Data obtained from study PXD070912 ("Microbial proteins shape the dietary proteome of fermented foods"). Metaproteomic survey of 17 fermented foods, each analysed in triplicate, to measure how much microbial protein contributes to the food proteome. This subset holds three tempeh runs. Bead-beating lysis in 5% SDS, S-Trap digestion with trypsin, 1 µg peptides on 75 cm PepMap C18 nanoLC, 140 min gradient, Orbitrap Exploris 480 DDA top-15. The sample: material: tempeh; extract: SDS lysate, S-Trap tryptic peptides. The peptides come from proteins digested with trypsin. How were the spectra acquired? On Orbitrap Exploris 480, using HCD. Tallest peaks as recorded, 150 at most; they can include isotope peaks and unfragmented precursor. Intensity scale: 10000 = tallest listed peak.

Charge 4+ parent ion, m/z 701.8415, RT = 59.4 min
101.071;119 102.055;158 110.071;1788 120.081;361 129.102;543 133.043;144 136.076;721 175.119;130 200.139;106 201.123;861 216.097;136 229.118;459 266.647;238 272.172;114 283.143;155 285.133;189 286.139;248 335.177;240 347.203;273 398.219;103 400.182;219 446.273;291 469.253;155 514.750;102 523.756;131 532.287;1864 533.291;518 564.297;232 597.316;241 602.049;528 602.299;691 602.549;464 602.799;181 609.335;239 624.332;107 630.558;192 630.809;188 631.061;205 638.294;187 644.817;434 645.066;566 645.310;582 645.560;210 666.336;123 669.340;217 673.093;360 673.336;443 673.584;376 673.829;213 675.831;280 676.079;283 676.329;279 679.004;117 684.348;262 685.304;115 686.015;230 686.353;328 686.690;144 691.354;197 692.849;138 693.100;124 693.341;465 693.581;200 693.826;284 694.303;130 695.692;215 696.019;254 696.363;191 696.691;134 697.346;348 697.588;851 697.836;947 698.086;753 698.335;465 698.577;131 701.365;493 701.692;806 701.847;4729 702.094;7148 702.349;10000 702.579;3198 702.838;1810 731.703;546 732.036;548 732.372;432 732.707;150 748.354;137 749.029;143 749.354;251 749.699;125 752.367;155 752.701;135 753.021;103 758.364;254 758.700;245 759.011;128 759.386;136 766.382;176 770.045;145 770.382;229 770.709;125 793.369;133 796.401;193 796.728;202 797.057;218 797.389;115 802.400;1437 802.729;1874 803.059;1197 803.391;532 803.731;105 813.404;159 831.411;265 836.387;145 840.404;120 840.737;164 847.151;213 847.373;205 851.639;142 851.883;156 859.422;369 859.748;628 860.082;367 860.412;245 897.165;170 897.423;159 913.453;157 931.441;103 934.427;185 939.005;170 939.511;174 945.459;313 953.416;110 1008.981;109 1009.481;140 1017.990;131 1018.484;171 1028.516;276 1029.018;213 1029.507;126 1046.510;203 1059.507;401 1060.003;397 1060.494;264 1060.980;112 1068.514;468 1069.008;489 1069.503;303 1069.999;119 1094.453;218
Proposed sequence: DLGNPDHGENFARPILGGSSTHPYPR (prob. 90%)
Monoisotopic mass: 2803.3426 Da
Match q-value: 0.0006
Specificity: one end was not made by the enzyme
Stretches of unproven order: D1-L2, G8-R13, P14-S20, P23-Y24
Peaks accounted for: {"102.055": "imm(E)", "110.071": "imm(H)", "120.081": "imm(F)", "136.076": "imm(Y)", "175.119": "y1", "201.123": "a2", "229.118": "b2", "266.647": "y4^2+", "272.172": "y2", "286.139": "b3", "335.177": "y5^2+", "400.182": "b4", "532.287": "y4", "533.291": "y4 iso1", "630.558": "y23^4+", "630.809": "y23^4+ iso1", "631.061": "y23^4+ iso2", "644.817": "y24^4+", "645.066": "y24^4+ iso1", "669.340": "y5", "679.004": "b20^3+", "686.015": "y19^3+", "686.353": "y19^3+ iso1", "686.690": "y19^3+ iso2", "691.354": "y13^2+", "697.346": "prec-18^4+", "697.588": "prec-17^4+", "697.836": "prec-17^4+ iso1", "698.086": "prec-17^4+ iso2", "698.335": "prec-17^4+ iso3", "701.847": "prec^4+", "702.094": "prec^4+ iso1", "702.349": "prec^4+ iso2", "731.703": "y20^3+", "732.036": "y20^3+ iso1", "732.372": "y20^3+ iso2", "732.707": "y20^3+ iso3", "758.364": "b22^3+", "758.700": "b22^3+ iso1", "770.045": "y21^3+", "770.382": "y6", "802.400": "y22^3+", "802.729": "y22^3+ iso1", "803.059": "y22^3+ iso2", "803.391": "y22^3+ iso3", "840.404": "y23^3+", "840.737": "y23^3+ iso1", "859.422": "y24^3+", "1008.981": "b20-18^2+", "1009.481": "b20-18^2+ iso1", "1017.990": "b20^2+", "1018.484": "b20^2+ iso1", "1028.516": "y19^2+", "1029.018": "y19^2+ iso1", "1059.507": "b21-18^2+", "1060.003": "b21-18^2+ iso1", "1068.514": "b21^2+", "1069.008": "b21^2+ iso1", "1069.503": "b21^2+ iso2", "1069.999": "b21^2+ iso3"}